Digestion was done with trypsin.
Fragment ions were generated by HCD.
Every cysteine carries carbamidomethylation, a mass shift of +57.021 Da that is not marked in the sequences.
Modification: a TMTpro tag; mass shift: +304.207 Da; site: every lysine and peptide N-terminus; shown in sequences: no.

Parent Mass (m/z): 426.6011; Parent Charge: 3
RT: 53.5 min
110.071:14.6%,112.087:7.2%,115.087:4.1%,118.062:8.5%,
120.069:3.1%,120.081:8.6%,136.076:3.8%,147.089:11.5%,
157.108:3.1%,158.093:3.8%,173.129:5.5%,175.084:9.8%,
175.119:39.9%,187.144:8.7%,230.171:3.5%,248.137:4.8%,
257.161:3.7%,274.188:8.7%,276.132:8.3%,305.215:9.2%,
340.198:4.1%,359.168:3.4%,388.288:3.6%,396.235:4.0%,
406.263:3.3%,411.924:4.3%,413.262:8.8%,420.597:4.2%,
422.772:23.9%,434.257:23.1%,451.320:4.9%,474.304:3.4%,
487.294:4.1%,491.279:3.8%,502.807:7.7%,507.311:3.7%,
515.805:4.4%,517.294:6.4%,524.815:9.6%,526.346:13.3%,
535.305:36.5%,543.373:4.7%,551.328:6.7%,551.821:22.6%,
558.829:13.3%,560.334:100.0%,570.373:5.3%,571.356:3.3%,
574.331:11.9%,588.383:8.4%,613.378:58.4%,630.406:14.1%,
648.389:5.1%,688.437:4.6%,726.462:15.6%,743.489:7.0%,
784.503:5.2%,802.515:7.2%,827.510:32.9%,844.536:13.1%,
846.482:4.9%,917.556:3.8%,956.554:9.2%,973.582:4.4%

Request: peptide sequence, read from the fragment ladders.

Neutral precursor mass: 1276.781 Da, from m/z 426.6011 at charge 3+.

y series, read from the C-terminus, starting from water plus a proton (19.018):
y1 175.119: +156.101 = R
y2 274.188: +99.069 = V
y4 543.373: +269.185 = a gap that may be L/I + R (this step gives no order)
y5 630.406: +87.033 = S
y6 743.489: +113.083 = L/I
y7 844.536: +101.047 = T
MH+ - last y ion: 433.25 = E with the terminal +304.21

Take a proton (1.007) as the start and read the b series from the N-terminus:
b1 434.257: +433.250 = E with the terminal +304.21
b2 535.305: +101.048 = T
b3 648.389: +113.084 = L/I

Putting the steps together: ETLS<269.185>VR. This is not a full sequence. Each L may be isoleucine.

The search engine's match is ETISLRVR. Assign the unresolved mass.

- LR: calculated 269.185, observed 269.185
Peptide mass: 1276.779 Da (calculated).

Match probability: 99%
Peak identities:
imm R-NH3 112.09
y1-H2O 157.11
y1-NH3 158.09
y1 175.12
y2-NH3 257.16
y2 274.19
tag ion 305.22
a1 406.26
y3-NH3 413.26
precursor-H2O+++ 420.60
y7++ 422.77
b1 434.26
b6++ 502.81
a2 507.31
b2-H2O 517.29
y4-NH3 526.35
b2 535.31
y4 543.37
y5-NH3 613.38
y5 630.41
b3 648.39
y6-NH3 726.46
y6 743.49
y7-NH3 827.51
y7 844.54